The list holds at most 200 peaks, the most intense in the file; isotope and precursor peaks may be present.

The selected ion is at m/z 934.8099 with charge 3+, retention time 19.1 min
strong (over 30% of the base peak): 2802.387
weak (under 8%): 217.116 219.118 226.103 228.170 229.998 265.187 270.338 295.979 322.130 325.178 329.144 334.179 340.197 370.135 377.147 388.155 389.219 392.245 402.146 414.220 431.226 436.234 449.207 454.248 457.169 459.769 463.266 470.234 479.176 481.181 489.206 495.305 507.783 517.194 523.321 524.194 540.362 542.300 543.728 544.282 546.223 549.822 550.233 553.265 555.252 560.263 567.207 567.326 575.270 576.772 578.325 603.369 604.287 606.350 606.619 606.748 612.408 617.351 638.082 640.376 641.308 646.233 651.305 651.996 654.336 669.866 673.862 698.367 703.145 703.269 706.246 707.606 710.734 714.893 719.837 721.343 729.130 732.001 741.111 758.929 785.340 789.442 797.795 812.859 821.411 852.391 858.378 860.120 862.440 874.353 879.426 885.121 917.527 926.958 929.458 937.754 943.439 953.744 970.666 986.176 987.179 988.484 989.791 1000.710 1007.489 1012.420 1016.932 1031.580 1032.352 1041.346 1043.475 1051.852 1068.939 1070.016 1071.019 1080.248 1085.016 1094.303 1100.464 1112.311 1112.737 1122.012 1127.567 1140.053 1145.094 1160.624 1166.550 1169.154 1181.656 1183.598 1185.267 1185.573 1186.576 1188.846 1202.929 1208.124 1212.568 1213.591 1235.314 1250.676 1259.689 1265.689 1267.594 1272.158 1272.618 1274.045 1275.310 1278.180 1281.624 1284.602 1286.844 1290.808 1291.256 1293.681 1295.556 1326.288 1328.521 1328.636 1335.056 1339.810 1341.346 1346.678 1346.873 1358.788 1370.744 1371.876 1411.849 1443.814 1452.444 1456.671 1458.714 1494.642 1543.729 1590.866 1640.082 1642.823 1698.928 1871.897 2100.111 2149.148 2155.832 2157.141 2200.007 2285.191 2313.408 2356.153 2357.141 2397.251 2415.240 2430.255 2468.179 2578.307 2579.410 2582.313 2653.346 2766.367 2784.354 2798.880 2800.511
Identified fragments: y_3+ 334.179, y_5+ 603.369, y_6+ 789.442, y_7+ 917.527, y_8+ 1031.580, y_9+ 1160.624, y_10+ 1259.689, y_11++ 673.862, y_19+ 2157.141, y_21+ 2415.240, y_21++ 1208.124, y_22+ 2578.307, b_6+ 703.269, b_11+ 1212.568, b_13+ 1456.671, b_14+ 1543.729, b_17++ 943.439, b_18++ 1007.489, b_20+ 2356.153, b_22+ 2582.313, b_23+ 2653.346, y_8-NH3++ 507.783, y_21-H2O+ 2397.251, b_13-H2O++ 719.837, precursor+ 2802.387, b_20+ 13C 2357.141
Putative peptide: SHYEEGPGKNLPFSVENKWRLLAM (prob. 90%)
Modifications: none; Elemental formula: C127H192N34O36S; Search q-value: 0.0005; Protein match: Cytochrome c oxidase subunit 7C, mitochondrial (Cox7c, P17665); Position in protein: 17-40; Species: Mus musculus; Neutral mass: 2801.408 Da; Order not fixed by the main ion series: S1-H2, P7-L11, P12-F13

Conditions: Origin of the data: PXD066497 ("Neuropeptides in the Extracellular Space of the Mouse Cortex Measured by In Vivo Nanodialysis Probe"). This sample is of Mus musculus origin. Data were acquired on peptides that had not been treated with a protease. Instrument used: timsTOF Pro.